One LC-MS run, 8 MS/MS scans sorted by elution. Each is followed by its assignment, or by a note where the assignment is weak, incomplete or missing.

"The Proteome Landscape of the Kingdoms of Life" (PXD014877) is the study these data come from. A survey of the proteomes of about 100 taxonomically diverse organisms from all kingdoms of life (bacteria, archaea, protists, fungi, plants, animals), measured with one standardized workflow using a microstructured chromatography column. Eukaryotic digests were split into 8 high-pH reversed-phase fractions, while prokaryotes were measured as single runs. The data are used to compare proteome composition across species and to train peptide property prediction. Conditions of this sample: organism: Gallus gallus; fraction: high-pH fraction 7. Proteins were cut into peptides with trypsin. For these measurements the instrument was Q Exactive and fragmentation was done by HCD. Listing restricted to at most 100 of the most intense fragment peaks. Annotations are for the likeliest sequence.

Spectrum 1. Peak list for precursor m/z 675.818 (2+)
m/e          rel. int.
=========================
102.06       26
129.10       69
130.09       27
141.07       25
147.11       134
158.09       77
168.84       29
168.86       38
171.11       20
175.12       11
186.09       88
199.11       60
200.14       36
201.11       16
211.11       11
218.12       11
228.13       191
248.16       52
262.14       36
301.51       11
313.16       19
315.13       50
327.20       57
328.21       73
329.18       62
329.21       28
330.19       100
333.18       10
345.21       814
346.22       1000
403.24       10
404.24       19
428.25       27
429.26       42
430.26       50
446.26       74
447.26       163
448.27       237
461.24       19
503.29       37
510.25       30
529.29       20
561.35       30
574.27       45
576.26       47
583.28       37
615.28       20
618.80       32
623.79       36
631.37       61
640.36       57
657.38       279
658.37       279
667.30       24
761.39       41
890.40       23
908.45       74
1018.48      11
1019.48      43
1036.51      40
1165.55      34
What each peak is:
- y1, 147.11
- y2, 262.14
- y3, 333.18
- y4, 461.24
- y5, 576.26
- y7, 908.45
- y8, 1036.51
- y9, 1165.55
- y9(2+), 583.28
- y10(2+), 618.80
- b2, 186.09
- b3, 315.13
- b7, 890.40
- y1-H2O, 129.10
- y1-NH3, 130.09
- y8-NH3, 1019.48
- y9-H2O(2+), 574.27
- a2, 158.09
- parent-NH3(2+), 667.30
- imm. E, 102.06
Peptide call: NAEQFK[Carbamidomethyl]DQADK
Est. probability: 75%
Neutral mass: 1349.621 Da

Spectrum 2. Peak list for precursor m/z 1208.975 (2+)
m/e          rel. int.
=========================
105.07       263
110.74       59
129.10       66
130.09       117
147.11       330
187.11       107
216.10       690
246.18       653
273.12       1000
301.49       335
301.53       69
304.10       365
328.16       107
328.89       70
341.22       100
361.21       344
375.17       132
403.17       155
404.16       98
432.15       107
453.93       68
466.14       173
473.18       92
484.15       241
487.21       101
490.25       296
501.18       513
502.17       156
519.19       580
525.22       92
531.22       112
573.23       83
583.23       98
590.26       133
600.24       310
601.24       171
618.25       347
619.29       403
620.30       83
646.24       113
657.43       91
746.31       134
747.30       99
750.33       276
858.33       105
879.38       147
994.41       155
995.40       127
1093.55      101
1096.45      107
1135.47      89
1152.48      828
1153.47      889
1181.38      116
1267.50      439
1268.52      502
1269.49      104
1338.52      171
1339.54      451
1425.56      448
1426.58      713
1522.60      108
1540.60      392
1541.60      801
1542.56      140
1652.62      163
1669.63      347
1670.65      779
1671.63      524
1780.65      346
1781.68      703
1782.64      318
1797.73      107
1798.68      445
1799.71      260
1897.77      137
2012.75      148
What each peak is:
- y1, 147.11
- y2, 246.18
- y3, 361.21
- y4, 490.25
- y5, 619.29
- y6, 750.33
- y7, 879.38
- y8, 994.41
- y10, 1152.48
- y11, 1267.50
- y12, 1338.52
- y13, 1425.56
- y14, 1540.60
- y15, 1669.63
- b2, 216.10
- b3, 273.12
- b4, 404.16
- b5, 519.19
- b6, 618.25
- b7, 746.31
- y1-H2O, 129.10
- y1-NH3, 130.09
- y14-H2O, 1522.60
- y15-NH3, 1652.62
- y16-NH3, 1780.65
- b5-H2O, 501.18
- b6-H2O, 600.24
- b6-NH3, 601.24
- b8-NH3, 858.33
- a6, 590.26
- internal GMD, 304.10
- internal GMDV, 403.17
- internal QGMD, 432.15
- y10+i, 1153.47
- y14+i, 1541.60
- y15+i, 1670.65
Peptide call: SQGMDVQEDSAN[Deamidated]GTDEMEEDVK via the M+2 peak
Est. probability: 90%
Protein: Pre-rRNA-processing protein TSR1 homolog (SMG6, A0A8V1ANL1)
Neutral mass: 2415.935 Da (M+2 peak)

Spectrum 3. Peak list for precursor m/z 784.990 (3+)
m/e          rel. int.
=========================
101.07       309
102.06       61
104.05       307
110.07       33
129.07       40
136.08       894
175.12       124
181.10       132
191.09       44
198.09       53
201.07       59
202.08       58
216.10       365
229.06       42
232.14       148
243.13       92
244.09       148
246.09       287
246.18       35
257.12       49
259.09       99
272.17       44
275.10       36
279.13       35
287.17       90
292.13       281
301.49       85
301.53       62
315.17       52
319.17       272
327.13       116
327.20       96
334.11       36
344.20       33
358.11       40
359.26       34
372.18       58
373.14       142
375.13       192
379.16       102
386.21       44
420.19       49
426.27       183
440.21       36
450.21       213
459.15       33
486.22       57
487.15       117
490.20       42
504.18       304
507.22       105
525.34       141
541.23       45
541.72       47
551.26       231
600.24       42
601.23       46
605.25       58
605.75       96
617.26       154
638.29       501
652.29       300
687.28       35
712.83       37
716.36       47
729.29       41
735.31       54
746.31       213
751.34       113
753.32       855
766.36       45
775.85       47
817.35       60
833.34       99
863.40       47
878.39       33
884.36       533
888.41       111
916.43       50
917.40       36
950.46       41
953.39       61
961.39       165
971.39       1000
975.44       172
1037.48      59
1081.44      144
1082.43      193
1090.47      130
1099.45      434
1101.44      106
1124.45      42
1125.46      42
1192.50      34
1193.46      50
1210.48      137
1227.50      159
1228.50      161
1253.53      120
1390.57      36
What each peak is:
- y1, 175.12
- y2, 232.14
- y3, 319.17
- y4, 450.21
- y5, 551.26
- y6, 638.29
- y7, 753.32
- y8, 884.36
- y9, 971.39
- y10, 1099.45
- y11, 1227.50
- y12, 1390.57
- b2, 246.09
- b3, 375.13
- b4, 504.18
- b5, 617.26
- b6, 746.31
- b7, 833.34
- b8, 961.39
- y7-H2O, 735.31
- y9-H2O, 953.39
- y10-H2O, 1081.44
- y10-NH3, 1082.43
- y10-H2O(2+), 541.23
- y11-NH3, 1210.48
- y11-H2O(2+), 605.25
- y12-NH3(2+), 687.28
- b2-NH3, 229.06
- b3-NH3, 358.11
- b4-NH3, 487.15
- b5-NH3, 600.24
- internal SQ-H2O, 198.09
- internal SQ, 216.10
- internal EL, 243.13
- internal NE, 244.09
- internal QQ, 257.12
- internal EE, 259.09
- internal QY, 292.13
- internal SMD, 334.11
- internal EEL, 372.18
- internal NEE, 373.14
- internal SQY, 379.16
- internal QYQ, 420.19
- internal NEEL, 486.22
- internal SQYQ, 507.22
- imm. Q, 101.07
- imm. E, 102.06
- imm. M, 104.05
- imm. Y, 136.08
- y10-H2O(2+)+i, 541.72
- y11-H2O(2+)+i, 605.75
- y11+i, 1228.50
Peptide call: MNEELESQYQQSMDSTMSGR via the M+2 peak
Est. probability: 98%
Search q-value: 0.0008
Neutral mass: 2351.948 Da (M+2 peak)

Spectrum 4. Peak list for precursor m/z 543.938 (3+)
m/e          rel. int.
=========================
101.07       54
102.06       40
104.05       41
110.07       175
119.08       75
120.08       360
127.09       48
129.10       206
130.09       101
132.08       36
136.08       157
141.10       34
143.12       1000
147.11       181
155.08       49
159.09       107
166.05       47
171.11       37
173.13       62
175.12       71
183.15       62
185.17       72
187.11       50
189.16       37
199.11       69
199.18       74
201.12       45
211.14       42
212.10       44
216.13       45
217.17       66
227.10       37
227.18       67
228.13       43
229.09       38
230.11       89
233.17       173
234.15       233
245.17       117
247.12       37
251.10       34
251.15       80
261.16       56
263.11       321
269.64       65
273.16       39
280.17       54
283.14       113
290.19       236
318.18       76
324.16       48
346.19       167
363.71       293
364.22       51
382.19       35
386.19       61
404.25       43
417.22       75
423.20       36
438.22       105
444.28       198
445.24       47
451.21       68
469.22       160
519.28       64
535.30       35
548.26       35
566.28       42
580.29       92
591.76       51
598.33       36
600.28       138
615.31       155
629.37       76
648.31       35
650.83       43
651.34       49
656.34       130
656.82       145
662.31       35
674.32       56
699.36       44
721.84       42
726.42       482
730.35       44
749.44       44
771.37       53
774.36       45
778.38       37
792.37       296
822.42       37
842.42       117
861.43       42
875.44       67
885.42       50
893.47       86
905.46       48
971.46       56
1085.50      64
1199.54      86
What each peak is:
- y1, 147.11
- y2, 234.15
- y4, 404.25
- y5, 519.28
- y6, 656.34
- y7, 842.42
- y8, 971.46
- y9, 1085.50
- y10, 1199.54
- y10(2+), 600.28
- y11(2+), 656.82
- y12(2+), 730.35
- b1, 171.11
- b2, 318.18
- y1-H2O, 129.10
- y1-NH3, 130.09
- y2-H2O, 216.13
- y10-NH3(2+), 591.76
- y11-NH3(2+), 648.31
- y12-NH3(2+), 721.84
- b6-NH3, 771.37
- a1, 143.12
- a2, 290.19
- internal HDAV, 423.20
- imm. E, 102.06
- imm. H, 110.07
- imm. F, 120.08
- imm. W, 159.09
Peptide call: [Carbamidomethyl]-IFINNEWHDAVSK
Est. probability: 65%
Alternatives: [Carbamidomethyl]-LFINNEWHDAVSK (25%)
Neutral mass: 1628.792 Da

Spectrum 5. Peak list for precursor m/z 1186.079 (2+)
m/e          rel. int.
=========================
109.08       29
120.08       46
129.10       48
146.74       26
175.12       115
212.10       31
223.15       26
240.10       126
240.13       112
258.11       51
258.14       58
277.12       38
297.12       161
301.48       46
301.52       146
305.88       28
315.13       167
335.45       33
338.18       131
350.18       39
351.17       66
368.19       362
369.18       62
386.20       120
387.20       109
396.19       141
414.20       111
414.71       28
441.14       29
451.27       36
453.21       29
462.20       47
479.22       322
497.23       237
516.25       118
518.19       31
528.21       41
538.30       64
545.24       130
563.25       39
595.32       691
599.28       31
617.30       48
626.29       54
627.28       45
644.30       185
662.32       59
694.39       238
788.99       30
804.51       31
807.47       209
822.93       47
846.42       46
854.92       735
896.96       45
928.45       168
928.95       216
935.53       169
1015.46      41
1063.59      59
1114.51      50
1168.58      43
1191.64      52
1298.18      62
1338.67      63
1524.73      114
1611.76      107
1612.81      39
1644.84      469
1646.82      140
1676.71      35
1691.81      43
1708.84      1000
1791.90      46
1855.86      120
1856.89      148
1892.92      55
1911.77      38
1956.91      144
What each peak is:
- y1, 175.12
- y2, 338.18
- y3, 451.27
- y4, 538.30
- y5, 595.32
- y6, 694.39
- y7, 807.47
- y8, 935.53
- y9, 1063.59
- y10, 1191.64
- y11, 1338.67
- y13, 1524.73
- y14, 1611.76
- y15, 1708.84
- y15(2+), 854.92
- y16(2+), 928.45
- b2, 258.11
- b3, 315.13
- b4, 414.20
- b6, 662.32
- y15-CH4SO, 1644.84
- y15-NH3, 1691.81
- y15-NH3(2+), 846.42
- y16-CH4SO, 1791.90
- b2-H2O, 240.10
- b3-H2O, 297.12
- b4-H2O, 396.19
- b5-H2O, 497.23
- b6-H2O, 644.30
- a4, 386.20
- internal GVT-H2O, 240.13
- internal GVT, 258.14
- internal PSGEM[Oxidation], 518.19
- imm. F, 120.08
- y16(2+)+i, 928.95
Peptide call: EQGVTFPSGEM[Oxidation]QQQLVGSLYR via the M+1 peak
Est. probability: 99%
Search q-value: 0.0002
Protein: Fatty acid synthase (FASN, P12276)
Neutral mass: 2370.143 Da (M+1 peak)

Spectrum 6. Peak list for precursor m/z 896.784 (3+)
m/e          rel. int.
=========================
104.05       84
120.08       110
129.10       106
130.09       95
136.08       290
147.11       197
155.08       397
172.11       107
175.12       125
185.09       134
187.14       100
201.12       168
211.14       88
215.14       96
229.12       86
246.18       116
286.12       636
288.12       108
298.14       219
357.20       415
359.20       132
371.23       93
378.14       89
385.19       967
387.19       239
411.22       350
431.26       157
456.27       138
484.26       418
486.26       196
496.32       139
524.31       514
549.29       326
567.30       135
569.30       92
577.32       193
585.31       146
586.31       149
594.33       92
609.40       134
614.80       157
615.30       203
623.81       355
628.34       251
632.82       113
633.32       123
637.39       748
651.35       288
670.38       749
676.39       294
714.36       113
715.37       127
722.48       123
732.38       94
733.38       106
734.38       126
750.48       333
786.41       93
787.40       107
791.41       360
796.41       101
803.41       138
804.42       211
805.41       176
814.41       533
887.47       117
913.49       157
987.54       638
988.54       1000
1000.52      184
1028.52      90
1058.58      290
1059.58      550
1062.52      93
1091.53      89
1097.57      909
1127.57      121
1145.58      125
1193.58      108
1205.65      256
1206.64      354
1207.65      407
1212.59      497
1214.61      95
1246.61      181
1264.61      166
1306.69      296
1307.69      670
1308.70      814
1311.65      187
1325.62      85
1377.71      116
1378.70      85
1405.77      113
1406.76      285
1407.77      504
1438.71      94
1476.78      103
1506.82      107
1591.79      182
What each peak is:
- y1, 147.11
- y4, 431.26
- y5, 594.33
- y6, 651.35
- y7, 814.41
- y8, 913.49
- y9, 1000.52
- y10, 1097.57
- y10(2+), 549.29
- y11, 1212.59
- y12, 1311.65
- y19(2+), 1028.52
- y21(2+), 1145.58
- b10, 1062.52
- b12, 1264.61
- b12(2+), 632.82
- b13, 1377.71
- b14, 1476.78
- b15, 1591.79
- b15(2+), 796.41
- y1-H2O, 129.10
- y1-NH3, 130.09
- y13-H2O, 1406.76
- y15-NH3(2+), 805.41
- y22-NH3(2+), 1193.58
- b12-H2O, 1246.61
- b12-H2O(2+), 623.81
- b15-H2O(2+), 787.40
- imm. Y, 136.08
- b12(2+)+i, 633.32
Peptide call: IGDIPHLNN[Deamidated]STTLVDPSVYGYGVQK
Est. probability: 50%
Alternatives: IGDIPHLN[Deamidated]NSTTLVDPSVYGYGVQK (45%)
Protein: Far upstream element binding protein 3 (FUBP3, A0A3Q2TU83)
Neutral mass: 2687.330 Da

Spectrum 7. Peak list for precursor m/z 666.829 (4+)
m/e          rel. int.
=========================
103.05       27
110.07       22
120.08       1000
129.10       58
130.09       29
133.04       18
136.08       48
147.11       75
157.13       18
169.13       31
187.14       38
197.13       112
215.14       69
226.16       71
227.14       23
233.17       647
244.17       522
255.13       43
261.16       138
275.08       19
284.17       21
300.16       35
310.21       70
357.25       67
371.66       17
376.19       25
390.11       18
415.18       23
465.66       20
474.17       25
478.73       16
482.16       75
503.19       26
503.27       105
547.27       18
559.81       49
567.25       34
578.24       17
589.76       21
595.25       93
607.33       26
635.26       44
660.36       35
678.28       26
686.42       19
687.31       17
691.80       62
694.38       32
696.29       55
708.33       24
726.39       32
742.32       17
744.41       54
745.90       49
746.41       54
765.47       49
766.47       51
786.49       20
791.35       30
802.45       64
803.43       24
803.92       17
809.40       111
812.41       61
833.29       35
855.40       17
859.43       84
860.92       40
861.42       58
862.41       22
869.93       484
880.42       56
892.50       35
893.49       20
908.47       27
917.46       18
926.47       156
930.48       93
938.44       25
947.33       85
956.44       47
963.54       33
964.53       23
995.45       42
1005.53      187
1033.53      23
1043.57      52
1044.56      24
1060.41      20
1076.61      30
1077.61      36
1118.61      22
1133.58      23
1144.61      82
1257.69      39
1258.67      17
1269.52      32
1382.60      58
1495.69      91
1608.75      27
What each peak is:
- y1, 147.11
- y2, 284.17
- y5, 607.33
- y8, 892.50
- y9, 963.54
- y10, 1076.61
- y14(2+), 745.90
- y15(2+), 802.45
- b7, 833.29
- b8, 947.33
- b8(2+), 474.17
- b9, 1060.41
- y1-H2O, 129.10
- y1-NH3, 130.09
- y4-NH3, 503.27
- b8-NH3(2+), 465.66
- b10-H2O(2+), 578.24
- imm. H, 110.07
- imm. Y, 136.08
- y14(2+)+i, 746.41
- y10+i, 1077.61
Peptide call: MHDYDGNNLLDGLELATAISHVHK via the M+1 peak
Est. probability: 90%
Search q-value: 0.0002
Protein: Multiple coagulation factor deficiency 2 (MCFD2, Q5ZJB5)
Neutral mass: 2663.287 Da (M+1 peak)

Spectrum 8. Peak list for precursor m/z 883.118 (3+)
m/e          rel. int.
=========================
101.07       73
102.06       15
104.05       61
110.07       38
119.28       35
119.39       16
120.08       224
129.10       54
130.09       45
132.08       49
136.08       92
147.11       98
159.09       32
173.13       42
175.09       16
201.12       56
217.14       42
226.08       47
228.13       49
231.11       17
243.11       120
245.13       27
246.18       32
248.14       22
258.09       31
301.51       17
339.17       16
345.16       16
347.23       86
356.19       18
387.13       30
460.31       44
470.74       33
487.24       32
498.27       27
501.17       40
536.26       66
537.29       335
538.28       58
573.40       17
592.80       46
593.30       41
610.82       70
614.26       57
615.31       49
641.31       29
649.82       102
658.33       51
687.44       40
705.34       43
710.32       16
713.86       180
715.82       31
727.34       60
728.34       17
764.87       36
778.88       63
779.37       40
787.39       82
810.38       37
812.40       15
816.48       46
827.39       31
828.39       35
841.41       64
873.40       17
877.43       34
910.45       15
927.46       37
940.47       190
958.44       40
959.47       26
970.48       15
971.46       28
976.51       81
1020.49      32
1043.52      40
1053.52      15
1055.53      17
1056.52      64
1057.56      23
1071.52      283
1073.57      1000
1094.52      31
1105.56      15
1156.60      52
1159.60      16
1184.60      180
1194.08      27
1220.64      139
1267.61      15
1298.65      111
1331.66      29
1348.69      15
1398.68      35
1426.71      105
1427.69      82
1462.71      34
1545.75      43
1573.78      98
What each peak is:
- y1, 147.11
- y2, 246.18
- y3, 347.23
- y4, 460.31
- y5, 573.40
- y6, 687.44
- y7, 816.48
- y8, 976.51
- y9, 1073.57
- y9(2+), 537.29
- y10, 1220.64
- y10(2+), 610.82
- y11, 1348.69
- b2, 201.12
- b5, 615.31
- b7, 841.41
- b8, 940.47
- b8(2+), 470.74
- b9, 1071.52
- b9(2+), 536.26
- b10, 1184.60
- b10(2+), 592.80
- b11, 1298.65
- b11(2+), 649.82
- b12, 1426.71
- b12(2+), 713.86
- b13, 1573.78
- b13(2+), 787.39
- y1-H2O, 129.10
- y1-NH3, 130.09
- y11-NH3, 1331.66
- b11-NH3(2+), 641.31
- b12-NH3(2+), 705.34
- b13-NH3(2+), 778.88
- a2, 173.13
- a9, 1043.52
- a10, 1156.60
- internal ML-CO, 217.14
- internal LN, 228.13
- internal VM, 231.11
- internal NQ, 243.11
- internal ML, 245.13
- internal PC[Carbamidomethyl], 258.09
- internal LNQ, 356.19
- internal PC[Carbamidomethyl]E, 387.13
- internal MLNQ, 487.24
- internal PC[Carbamidomethyl]EN, 501.17
- internal PC[Carbamidomethyl]ENL, 614.26
- internal PC[Carbamidomethyl]ENLL, 727.34
- imm. Q, 101.07
- imm. E, 102.06
- imm. M, 104.05
- imm. F, 120.08
Peptide call: LSEERPEVMLNQFPC[Carbamidomethyl]ENLLTVK via the M+1 peak
Est. probability: 99%
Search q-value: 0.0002
Neutral mass: 2646.332 Da (M+1 peak)